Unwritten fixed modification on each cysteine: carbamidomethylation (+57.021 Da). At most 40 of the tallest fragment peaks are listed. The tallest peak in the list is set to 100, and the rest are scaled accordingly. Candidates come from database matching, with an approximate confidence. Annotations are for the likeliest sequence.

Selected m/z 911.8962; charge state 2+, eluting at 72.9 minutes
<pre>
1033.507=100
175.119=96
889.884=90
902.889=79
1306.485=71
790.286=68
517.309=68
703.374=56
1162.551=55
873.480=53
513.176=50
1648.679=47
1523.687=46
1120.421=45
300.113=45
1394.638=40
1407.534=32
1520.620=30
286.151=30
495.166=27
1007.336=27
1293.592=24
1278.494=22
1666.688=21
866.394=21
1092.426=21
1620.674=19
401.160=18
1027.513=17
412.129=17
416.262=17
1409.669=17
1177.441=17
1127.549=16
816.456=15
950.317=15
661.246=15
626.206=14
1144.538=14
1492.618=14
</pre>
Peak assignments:
| m/z | ion |
|---|---|
| 175.119 | y1 +R |
| 816.456 | y6 |
| 873.480 | y7 +G |
| 1033.507 | y8 +C |
| 1162.551 | y9 +E |
| 661.246 | b5 |
| 790.286 | b6 +E |
| 950.317 | b7 +C |
| 1007.336 | b8 +G |
| 1520.620 | b12 |
| 1648.679 | b13 +Q |
| 286.151 | y2-NH3 |
| 1144.538 | y9-H2O |
| 495.166 | b8-H2O++ |
| 1492.618 | a12 |
| 1620.674 | a13 |
| 902.889 | parent-H2O++ |
Proposed peptide: HFECSECGKTFHQR - 90%
Calculated mass: 1821.7675 Da | Error: +5.7 ppm | Stretches of unproven order: H1-S5, K9-H12

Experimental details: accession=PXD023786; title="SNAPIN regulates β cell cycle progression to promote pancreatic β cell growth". Sample organism: Mus musculus. The sample: strain: Min6; material: pancreatic beta cell line cells; treatment: anti-Flag pull-down; extract: Flag immunoprecipitation eluate. Enzyme: trypsin. Peptides were fragmented with HCD and the spectra were recorded on Orbitrap Fusion Lumos.